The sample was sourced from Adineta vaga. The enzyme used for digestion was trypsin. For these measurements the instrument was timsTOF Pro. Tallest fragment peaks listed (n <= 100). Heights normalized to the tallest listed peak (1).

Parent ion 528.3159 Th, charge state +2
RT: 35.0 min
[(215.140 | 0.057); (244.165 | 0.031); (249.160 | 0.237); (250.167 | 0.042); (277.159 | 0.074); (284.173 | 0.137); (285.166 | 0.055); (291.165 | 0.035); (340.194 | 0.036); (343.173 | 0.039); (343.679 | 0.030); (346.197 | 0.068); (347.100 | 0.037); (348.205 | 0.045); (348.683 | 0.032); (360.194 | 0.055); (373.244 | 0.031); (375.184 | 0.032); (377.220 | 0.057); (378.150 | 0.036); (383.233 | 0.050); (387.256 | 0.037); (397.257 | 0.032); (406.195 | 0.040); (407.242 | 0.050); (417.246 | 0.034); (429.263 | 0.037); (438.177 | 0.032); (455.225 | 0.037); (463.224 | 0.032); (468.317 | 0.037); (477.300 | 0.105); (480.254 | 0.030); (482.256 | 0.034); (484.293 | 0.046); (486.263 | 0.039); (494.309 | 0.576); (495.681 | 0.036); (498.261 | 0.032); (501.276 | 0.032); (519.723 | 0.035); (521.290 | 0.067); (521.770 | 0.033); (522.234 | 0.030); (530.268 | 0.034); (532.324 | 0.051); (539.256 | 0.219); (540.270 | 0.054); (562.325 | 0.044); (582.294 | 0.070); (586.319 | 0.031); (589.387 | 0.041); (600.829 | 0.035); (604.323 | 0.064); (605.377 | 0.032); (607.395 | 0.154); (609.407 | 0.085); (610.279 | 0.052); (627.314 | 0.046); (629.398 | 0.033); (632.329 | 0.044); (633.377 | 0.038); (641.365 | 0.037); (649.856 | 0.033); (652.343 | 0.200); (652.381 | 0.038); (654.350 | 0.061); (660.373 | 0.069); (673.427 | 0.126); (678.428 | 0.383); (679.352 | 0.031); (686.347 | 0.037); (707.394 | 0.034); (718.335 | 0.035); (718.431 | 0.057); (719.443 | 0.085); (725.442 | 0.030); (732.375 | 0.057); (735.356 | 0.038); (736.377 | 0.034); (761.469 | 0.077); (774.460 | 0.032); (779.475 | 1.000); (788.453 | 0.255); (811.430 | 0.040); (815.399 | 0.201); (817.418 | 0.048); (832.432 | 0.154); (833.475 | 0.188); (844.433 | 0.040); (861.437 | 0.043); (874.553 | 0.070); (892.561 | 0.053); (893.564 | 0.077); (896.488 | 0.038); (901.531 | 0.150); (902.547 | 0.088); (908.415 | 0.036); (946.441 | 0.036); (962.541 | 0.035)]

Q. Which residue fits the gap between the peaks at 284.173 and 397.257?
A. Between the peaks lies a gap of 113.084, matching leucine or isoleucine (L/I), for which the residue mass is 113.084.

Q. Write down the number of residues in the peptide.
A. Peptide length = 9 residues.

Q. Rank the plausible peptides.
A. YLTALPIHK
Certainty: near certain
Runners-up: n/a

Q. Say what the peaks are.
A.
249.160 a(2)
277.159 b(2)
284.173 y(2)
348.205 internal PIH
360.194 b(3)-18
397.257 y(3)
494.309 y(4)
562.325 b(5)
607.395 y(5)
641.365 b(6)-18
678.428 y(6)
761.469 y(7)-18
779.475 y(7)
874.553 y(8)-18
892.561 y(8)

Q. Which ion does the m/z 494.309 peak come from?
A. m/z 494.309, ion y(4), the last 4 residues (PIHK), charge 1+.

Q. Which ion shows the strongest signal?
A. Peak at m/z 779.475, assigned y(7): the last 7 residues (TALPIHK), charge 1+.

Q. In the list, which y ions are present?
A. y2, y3, y4, y5, y6, y7 and y8.